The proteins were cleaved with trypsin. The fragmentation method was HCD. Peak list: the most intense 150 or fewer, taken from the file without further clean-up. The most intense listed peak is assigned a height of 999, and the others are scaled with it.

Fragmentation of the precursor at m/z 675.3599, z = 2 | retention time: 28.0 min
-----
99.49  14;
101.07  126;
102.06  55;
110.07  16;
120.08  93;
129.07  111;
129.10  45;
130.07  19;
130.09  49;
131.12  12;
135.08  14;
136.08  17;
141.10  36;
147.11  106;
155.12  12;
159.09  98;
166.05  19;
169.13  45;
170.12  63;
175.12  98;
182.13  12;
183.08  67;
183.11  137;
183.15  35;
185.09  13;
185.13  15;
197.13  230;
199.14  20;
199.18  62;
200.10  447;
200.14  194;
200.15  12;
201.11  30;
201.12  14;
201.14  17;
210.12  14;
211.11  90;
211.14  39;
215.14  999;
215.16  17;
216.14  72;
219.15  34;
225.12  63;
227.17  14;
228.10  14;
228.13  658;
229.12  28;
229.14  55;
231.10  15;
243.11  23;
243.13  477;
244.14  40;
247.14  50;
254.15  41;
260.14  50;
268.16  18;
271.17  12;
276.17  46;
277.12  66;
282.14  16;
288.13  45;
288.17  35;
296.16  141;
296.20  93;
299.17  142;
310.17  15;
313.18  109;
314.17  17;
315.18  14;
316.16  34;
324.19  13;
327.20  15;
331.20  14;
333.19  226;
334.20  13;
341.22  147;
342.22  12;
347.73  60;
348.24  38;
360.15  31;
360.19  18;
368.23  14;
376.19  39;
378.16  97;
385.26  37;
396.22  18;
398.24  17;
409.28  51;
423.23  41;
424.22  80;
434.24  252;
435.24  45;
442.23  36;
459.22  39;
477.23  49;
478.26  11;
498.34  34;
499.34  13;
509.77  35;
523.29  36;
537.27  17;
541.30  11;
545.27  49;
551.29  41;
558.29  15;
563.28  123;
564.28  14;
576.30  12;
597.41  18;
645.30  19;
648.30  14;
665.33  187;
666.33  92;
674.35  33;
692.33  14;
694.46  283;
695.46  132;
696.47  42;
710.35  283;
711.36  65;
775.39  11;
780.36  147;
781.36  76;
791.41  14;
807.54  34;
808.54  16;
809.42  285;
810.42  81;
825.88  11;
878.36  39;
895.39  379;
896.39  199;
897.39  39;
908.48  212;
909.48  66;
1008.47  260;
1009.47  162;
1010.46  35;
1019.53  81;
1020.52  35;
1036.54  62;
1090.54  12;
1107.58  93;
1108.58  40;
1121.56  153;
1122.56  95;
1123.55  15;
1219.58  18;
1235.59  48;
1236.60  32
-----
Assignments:
y1 147.11
y2 333.19
y3 434.24
y4 563.28
y5 710.35
y6 809.42
y7 908.48
y8 1036.54
y9 1107.58
b2 243.13
b3 314.17
b4 442.23
b5 541.30
y1-H2O 129.10
y1-NH3 130.09
y2-H2O 315.18
y2-NH3 316.16
y4-H2O 545.27
y6-H2O 791.41
y8-H2O++ 509.77
y9-NH3 1090.54
b2-H2O 225.12
b3-H2O 296.16
b4-H2O 424.22
b5-H2O 523.29
a1 102.06
a2 215.14
int(IA) 185.13
int(VV) 199.14
int(AQ) 200.10
int(VF-CO) 219.15
int(ET) 231.10
int(VF) 247.14
int(TW-CO) 260.14
int(FE) 277.12
int(TW) 288.13
int(AQV) 299.17
int(IAQ) 313.18
int(QVV) 327.20
int(FET-H2O) 360.15
int(VFE) 376.19
int(FET) 378.16
int(AQVV) 398.24
int(VFET) 477.23
Q immonium 101.07
F immonium 120.08
W immonium 159.09
int(AQ) isotope 201.11
a2 isotope 216.14
b2 isotope 244.14
y2 isotope 334.20
y3 isotope 435.24
y4 isotope 564.28
y5 isotope 711.36
y6 isotope 810.42
y7 isotope 909.48
y9 isotope 1108.58
Assignment: EIAQVVFETWK (99%)
Chemical formula: C64H96N14O18; Monoisotopic mass: 1348.7027 Da; Neutral mass: 1348.705 Da
Further peaks fit a co-eluting peptide: INLLDDNQFTR, charge 2, m/z 674.85; its peaks: y1 175.12, b2 228.13, y2 276.17, b3 341.22, y3 423.23, y4 551.29, y5 665.33, y6 780.36, y7 895.39, y8 1008.47, y9 1121.56, y10 1235.59